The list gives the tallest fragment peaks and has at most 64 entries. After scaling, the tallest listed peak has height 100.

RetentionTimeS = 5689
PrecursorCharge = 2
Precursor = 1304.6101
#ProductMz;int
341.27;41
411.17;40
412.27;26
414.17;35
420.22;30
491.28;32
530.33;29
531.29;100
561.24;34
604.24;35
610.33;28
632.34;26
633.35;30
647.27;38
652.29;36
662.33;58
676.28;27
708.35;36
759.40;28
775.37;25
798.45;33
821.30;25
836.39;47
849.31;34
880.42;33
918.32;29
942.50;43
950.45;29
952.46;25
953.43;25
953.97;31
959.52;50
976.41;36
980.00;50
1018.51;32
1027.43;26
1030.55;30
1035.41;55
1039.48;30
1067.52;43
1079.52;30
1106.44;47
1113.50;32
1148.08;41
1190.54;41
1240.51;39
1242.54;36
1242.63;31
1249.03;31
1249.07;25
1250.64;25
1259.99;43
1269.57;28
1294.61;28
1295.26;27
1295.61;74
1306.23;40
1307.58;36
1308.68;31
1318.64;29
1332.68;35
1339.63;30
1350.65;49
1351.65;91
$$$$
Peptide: LN[Deamidated]EDMAC[Propionamide]SVAGITSDANVLTNELR
Estimated probability: 50%
Observed mass: 2607.206 Da
Peak annotations:
531.29  y4
632.34  y5
1332.68  y12
1190.54  y22²⁺
849.31  b7
1035.41  b9
1106.44  b10
918.32  b8-H2O
1295.61  precursor-H2O²⁺

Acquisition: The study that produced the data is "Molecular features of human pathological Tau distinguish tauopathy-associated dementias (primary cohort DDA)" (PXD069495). The sample was taken from Homo sapiens. Conditions of this sample: material: cerebral cortex; clinical group: chronic traumatic encephalopathy; extract: sarkosyl-insoluble fraction. Protease: trypsin. Instrument | timsTOF Pro.